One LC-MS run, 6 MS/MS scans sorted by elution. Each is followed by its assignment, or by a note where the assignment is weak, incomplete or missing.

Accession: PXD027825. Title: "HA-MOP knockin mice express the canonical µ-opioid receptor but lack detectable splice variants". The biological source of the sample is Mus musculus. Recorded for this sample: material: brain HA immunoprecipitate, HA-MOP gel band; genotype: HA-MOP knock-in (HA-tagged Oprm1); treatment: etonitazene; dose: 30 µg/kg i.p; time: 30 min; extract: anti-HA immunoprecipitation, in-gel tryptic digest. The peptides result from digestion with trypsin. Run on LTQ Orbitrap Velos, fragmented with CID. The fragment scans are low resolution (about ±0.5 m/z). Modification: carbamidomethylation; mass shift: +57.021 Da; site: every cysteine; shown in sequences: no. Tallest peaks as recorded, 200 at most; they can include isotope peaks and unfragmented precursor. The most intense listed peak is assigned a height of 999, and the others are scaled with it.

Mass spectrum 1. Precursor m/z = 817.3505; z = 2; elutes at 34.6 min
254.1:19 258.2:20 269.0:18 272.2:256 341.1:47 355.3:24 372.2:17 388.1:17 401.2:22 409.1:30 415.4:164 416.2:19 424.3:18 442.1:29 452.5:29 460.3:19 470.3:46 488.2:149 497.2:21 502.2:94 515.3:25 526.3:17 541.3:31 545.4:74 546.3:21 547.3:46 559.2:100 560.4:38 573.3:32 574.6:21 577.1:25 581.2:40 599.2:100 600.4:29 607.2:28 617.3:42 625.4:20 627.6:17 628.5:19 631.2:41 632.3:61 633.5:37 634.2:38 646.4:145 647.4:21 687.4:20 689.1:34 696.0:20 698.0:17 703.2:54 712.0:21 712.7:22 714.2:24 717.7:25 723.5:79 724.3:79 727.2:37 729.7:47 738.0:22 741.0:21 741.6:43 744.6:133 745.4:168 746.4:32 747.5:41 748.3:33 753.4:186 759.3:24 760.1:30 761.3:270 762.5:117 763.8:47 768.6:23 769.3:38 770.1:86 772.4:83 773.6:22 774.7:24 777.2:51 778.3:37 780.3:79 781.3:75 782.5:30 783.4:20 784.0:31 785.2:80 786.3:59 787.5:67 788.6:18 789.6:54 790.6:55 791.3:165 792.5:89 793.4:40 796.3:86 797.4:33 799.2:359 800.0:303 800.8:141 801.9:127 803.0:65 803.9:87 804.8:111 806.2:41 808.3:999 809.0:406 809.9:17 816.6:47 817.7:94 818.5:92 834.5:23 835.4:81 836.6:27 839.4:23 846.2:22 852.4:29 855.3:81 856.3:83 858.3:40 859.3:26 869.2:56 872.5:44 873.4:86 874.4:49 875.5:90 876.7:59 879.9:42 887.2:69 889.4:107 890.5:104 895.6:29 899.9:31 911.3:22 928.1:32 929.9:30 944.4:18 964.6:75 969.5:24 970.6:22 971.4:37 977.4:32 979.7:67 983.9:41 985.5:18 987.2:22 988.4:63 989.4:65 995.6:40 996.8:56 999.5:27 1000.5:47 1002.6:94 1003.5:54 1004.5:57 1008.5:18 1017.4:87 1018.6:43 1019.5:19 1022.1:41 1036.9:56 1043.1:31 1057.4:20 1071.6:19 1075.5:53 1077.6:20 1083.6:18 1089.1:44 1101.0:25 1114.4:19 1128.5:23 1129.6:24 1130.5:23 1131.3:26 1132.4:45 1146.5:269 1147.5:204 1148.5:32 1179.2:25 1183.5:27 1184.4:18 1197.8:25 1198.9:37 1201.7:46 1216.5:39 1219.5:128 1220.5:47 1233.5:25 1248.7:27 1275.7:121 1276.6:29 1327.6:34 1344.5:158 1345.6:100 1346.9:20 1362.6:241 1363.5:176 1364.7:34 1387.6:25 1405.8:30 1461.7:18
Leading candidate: unassigned

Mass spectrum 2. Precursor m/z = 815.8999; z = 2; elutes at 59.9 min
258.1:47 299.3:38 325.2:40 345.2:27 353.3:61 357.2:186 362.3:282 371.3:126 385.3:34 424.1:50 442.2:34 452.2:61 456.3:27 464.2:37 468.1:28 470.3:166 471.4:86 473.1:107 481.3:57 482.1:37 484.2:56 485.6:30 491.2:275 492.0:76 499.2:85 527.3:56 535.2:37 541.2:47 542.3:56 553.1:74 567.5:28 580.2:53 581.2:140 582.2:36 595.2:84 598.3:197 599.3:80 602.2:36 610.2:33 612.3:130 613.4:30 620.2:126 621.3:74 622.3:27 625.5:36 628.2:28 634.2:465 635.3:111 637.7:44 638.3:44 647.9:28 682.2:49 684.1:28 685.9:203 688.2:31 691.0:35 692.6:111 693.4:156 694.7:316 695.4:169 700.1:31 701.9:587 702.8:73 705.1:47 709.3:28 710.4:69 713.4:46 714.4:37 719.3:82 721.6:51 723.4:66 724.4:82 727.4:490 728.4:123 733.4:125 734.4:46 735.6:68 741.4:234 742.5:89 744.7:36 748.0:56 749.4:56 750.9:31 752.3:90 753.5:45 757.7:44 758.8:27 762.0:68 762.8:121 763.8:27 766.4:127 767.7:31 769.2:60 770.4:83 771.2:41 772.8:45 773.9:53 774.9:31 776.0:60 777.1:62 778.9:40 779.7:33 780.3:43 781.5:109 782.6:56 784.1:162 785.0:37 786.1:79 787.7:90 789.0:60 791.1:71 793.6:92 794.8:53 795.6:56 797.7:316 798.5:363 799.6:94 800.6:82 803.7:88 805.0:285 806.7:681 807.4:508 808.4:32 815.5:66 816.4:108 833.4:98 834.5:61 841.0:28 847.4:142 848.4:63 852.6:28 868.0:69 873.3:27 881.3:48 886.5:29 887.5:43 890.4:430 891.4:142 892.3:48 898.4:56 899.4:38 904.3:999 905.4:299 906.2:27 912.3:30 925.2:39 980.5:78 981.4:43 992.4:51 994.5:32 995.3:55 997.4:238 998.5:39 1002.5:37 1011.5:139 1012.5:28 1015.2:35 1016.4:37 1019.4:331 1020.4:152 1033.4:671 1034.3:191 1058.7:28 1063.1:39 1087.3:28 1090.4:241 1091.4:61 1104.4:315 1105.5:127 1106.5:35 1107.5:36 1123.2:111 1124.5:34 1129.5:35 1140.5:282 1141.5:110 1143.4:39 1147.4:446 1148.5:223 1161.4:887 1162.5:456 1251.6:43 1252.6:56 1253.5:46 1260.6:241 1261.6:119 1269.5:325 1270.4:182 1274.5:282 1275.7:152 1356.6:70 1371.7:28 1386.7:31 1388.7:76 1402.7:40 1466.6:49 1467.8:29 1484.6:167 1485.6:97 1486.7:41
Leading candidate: VEQLGAEGNVE(me)ESQK
Reliability: 55%
Close rivals: VEQLGAE(me)GNVEESQK, probability 25%; something else, probability 20%
Ion assignments, assuming the first: 362.3 (y3); 491.2 (y4); 634.2 (y5); 733.4 (y6); 847.4 (y7); 904.3 (y8); 1033.4 (y9); 1104.4 (y10); 1161.4 (y11); 1274.5 (y12); 1402.7 (y13); 701.9 (y13++); 357.2 (b3); 470.3 (b4); 598.3 (b6); 727.4 (b7); 898.4 (b9); 997.4 (b10); 1140.5 (b11); 1269.5 (b12); 1356.6 (b13); 1484.6 (b14); 473.1 (y4-H2O); 1016.4 (y9-NH3); 1143.4 (y11-H2O); 452.2 (b4-H2O); 580.2 (b6-H2O); 581.2 (b6-NH3); 709.3 (b7-H2O); 881.3 (b9-NH3); 1251.6 (b12-H2O); 1466.6 (b14-H2O); 442.2 (a4); 499.2 (a5); 766.4 (y14++ or b8-H2O); 806.7 (prec-H2O++); 492.0 (y4 13C); 582.2 (b6-NH3 13C); 599.3 (b6 13C); 635.3 (y5 13C); 728.4 (b7 13C); 734.4 (y6 13C); 848.4 (y7 13C); 899.4 (b9 13C); 905.4 (y8 13C); 998.5 (b10 13C); 1034.3 (y9 13C); 1105.5 (y10 13C); 1141.5 (b11 13C); 1162.5 (y11 13C); 1270.4 (b12 13C); 1275.7 (y12 13C); 1467.8 (b14-H2O 13C); 1485.6 (b14 13C)

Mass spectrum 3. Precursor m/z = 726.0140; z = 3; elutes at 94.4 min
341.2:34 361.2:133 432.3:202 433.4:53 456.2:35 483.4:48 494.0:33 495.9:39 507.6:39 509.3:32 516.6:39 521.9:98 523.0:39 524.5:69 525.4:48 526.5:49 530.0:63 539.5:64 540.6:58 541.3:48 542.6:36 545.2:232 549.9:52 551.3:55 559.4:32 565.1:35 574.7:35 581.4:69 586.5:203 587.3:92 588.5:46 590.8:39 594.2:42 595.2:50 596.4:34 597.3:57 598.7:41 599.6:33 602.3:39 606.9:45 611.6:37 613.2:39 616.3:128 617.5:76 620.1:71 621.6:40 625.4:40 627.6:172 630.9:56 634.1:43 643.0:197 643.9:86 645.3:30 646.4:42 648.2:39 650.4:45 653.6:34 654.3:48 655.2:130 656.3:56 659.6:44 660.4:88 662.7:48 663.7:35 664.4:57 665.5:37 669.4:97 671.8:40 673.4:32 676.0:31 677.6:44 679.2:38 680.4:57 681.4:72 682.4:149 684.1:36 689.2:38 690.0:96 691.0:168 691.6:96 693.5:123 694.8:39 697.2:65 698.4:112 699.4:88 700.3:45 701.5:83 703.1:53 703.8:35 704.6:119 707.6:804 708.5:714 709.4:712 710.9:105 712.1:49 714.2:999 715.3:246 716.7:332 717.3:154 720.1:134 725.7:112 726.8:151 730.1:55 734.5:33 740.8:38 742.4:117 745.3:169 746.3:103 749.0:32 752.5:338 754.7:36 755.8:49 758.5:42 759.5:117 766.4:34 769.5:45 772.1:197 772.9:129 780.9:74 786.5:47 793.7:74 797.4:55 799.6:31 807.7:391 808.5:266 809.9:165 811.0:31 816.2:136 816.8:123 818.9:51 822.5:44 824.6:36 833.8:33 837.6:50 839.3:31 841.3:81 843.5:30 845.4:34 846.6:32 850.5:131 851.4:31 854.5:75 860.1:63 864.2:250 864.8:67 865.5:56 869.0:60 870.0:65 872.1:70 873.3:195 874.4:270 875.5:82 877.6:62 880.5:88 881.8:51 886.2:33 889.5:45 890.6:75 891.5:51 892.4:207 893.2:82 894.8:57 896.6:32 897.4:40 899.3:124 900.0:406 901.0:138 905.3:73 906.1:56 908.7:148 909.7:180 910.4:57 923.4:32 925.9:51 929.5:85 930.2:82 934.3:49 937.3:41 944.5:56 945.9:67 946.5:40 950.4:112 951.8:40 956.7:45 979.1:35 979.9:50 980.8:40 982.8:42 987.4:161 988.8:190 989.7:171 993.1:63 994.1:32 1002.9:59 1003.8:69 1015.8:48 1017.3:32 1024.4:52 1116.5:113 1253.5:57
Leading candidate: QASAAEN(deam)HIHELEEALAGER
Reliability: 60%
Close rivals: Q(deam)ASAAENHIHELEEALAGER, probability 30%
Ion assignments, assuming the first: 361.2 (y3); 432.3 (y4); 545.2 (y5); 616.3 (y6); 745.3 (y7); 987.4 (y9); 1116.5 (y10); 1253.5 (y11); 627.6 (y11++); 752.5 (y13++); 809.9 (y14++); 988.8 (y18++); 923.4 (b9); 716.7 (b13++); 873.3 (b16++); 908.7 (b17++); 655.2 (b7-H2O); 707.6 (b13-H2O++); 874.4 (y8 or y15++); 720.1 (prec-H2O+++); 433.4 (y4 13C); 656.3 (b7-H2O 13C); 746.3 (y7 13C)

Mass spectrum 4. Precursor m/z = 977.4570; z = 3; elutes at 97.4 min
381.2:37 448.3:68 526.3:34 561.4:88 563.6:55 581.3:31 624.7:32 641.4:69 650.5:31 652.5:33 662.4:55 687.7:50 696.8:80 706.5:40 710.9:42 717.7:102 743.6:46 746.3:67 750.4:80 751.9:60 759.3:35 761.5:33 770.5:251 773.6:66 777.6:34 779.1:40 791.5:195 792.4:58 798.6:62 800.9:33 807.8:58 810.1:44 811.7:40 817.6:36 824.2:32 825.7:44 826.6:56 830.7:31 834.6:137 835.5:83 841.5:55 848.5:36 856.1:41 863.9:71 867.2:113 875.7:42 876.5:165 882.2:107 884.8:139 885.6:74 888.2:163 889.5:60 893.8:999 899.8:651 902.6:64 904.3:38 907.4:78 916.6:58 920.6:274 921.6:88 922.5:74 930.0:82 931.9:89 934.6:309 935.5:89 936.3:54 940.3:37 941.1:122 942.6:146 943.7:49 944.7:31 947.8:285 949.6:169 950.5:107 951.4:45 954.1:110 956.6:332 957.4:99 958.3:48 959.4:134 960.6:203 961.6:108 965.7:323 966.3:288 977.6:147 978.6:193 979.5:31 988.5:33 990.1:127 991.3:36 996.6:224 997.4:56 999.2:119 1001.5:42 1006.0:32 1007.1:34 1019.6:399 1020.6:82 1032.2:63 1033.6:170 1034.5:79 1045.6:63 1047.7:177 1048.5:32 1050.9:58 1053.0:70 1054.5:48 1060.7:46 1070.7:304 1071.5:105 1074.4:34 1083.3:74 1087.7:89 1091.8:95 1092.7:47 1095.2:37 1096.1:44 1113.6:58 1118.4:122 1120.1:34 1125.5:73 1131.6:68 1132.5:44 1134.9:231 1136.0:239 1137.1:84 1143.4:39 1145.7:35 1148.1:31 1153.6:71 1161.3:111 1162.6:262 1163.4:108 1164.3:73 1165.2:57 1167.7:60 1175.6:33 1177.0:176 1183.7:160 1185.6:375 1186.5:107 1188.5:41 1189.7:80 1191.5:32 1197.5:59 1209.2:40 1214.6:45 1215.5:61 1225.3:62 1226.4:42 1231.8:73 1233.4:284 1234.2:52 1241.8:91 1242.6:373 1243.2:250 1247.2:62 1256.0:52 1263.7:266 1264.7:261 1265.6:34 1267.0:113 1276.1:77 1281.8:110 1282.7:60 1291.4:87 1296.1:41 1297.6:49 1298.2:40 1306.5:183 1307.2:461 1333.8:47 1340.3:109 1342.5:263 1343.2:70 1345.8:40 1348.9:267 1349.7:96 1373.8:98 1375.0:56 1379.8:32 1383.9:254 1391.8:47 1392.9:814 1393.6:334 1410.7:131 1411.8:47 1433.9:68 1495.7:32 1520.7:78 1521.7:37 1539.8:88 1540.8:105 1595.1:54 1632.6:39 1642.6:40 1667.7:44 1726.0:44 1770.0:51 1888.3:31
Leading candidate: SFPAYYTSHVQEEQTEVE(me)ETIEATK
Reliability: 50%
Close rivals: SFPAYYTSHVQEEQTE(me)VEETIEATK, probability 40%
Ion assignments, assuming the first: 448.3 (y4); 561.4 (y5); 662.4 (y6); 791.5 (y7); 934.6 (y8); 1033.6 (y9); 1162.6 (y10); 1263.7 (y11); 1391.8 (y12); 1348.9 (y23++); 899.8 (y23+++); 1054.5 (b9); 1153.6 (b10); 1281.8 (b11); 1410.7 (b12); 1539.8 (b13); 770.5 (b13++); 1667.7 (b14); 834.6 (b14++); 884.8 (b15++); 949.6 (b16++); 999.2 (b17++); 1070.7 (b18++); 1185.6 (b20++); 1242.6 (b21++); 1306.5 (b22++); 1342.5 (b23++); 1392.9 (b24++); 990.1 (b17-H2O++); 1233.4 (b21-H2O++); 696.8 (y12++ or b12-H2O++); 792.4 (y7 13C); 935.5 (y8 13C); 1034.5 (y9 13C); 1163.4 (y10 13C); 1282.7 (b11 13C); 1411.8 (b12 13C); 1540.8 (b13 13C)

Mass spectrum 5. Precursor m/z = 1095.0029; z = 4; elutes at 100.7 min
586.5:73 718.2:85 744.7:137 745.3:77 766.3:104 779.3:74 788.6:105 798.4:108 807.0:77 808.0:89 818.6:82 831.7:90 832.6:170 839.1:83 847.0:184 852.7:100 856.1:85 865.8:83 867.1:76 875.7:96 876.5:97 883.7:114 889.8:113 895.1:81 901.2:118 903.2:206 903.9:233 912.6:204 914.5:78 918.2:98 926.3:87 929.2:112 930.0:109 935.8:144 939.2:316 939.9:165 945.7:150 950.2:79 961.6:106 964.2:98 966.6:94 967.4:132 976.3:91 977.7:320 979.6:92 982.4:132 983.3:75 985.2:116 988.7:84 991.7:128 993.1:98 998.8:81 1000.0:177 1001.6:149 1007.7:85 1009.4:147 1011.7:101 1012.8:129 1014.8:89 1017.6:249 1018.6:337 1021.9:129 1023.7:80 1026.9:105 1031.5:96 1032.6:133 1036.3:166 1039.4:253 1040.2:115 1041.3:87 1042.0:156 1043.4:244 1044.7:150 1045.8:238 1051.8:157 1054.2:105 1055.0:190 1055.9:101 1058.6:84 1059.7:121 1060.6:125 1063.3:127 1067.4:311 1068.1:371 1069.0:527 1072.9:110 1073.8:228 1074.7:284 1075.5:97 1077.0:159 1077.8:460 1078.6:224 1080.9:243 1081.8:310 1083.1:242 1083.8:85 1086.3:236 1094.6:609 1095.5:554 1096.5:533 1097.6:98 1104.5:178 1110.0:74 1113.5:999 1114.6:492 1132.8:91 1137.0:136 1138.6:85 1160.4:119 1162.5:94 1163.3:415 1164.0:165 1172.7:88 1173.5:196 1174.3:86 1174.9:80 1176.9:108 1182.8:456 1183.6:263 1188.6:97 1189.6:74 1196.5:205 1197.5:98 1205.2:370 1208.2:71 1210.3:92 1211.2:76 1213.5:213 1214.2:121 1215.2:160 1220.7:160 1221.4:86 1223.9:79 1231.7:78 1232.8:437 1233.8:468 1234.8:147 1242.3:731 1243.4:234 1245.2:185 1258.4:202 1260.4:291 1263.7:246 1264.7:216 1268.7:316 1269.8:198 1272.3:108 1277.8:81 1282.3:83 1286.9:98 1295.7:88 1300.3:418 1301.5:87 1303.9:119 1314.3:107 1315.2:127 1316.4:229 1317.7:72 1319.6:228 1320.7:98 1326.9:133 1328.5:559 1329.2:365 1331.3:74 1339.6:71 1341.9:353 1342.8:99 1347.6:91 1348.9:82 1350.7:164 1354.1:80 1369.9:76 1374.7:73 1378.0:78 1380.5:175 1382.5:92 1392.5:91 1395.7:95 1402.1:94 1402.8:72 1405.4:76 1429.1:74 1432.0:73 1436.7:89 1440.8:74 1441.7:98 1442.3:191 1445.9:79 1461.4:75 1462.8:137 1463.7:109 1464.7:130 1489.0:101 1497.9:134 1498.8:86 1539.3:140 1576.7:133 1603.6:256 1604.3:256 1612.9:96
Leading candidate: ALYACQAEHDSELSFTAGTVFDNVHPSQEPGWLEGTLN(deam)GK
Reliability: 55%
Close rivals: ALYACQAEHDSELSFTAGTVFDN(deam)VHPSQEPGWLEGTLNGK, probability 15%; ALYACQAEHDSELSFTAGTVFDNVHPSQ(deam)EPGWLEGTLNGK, probability 10%; something else, probability 20%
Ion assignments, assuming the first: 832.6 (y8); 1018.6 (y9); 1172.7 (y11); 1113.5 (y20++); 1163.3 (y21++); 1242.3 (y23++); 1277.8 (y24++); 1328.5 (y25++); 1182.8 (b32+++)

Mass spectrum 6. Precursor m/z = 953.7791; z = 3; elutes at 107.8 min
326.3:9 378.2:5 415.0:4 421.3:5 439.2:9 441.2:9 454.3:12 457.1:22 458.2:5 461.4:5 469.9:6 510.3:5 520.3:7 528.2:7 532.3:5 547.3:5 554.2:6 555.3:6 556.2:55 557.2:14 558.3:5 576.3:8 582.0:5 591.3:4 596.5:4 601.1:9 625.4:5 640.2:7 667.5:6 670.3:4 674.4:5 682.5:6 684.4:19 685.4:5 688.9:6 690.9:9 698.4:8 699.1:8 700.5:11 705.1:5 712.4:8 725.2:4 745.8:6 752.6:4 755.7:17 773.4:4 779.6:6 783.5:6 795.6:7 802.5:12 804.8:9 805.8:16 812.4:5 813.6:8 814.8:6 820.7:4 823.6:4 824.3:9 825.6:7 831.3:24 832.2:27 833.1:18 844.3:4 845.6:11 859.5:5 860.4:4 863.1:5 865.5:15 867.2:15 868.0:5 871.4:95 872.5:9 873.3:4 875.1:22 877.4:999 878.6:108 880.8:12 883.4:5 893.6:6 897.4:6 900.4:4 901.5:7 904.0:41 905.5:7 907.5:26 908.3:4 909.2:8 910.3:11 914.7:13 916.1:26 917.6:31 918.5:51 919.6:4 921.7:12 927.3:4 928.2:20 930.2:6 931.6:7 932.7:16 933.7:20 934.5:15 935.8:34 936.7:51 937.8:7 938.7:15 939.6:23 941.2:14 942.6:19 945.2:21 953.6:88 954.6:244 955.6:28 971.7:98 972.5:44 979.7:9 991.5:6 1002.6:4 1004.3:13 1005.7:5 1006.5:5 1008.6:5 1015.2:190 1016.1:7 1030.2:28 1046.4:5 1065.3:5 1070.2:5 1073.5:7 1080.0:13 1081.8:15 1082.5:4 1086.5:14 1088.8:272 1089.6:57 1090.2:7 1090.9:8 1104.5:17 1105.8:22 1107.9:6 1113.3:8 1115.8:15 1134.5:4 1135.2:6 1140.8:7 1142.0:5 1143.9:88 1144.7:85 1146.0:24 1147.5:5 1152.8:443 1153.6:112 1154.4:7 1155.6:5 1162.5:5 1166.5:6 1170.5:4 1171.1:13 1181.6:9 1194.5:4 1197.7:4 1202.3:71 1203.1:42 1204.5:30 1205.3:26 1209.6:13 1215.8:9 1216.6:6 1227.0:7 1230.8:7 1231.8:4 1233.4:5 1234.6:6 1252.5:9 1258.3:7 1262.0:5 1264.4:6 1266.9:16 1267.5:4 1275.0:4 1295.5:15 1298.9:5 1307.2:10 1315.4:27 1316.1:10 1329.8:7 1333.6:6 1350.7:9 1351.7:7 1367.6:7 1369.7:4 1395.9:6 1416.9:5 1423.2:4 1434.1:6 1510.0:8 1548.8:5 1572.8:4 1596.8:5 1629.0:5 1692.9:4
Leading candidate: not identified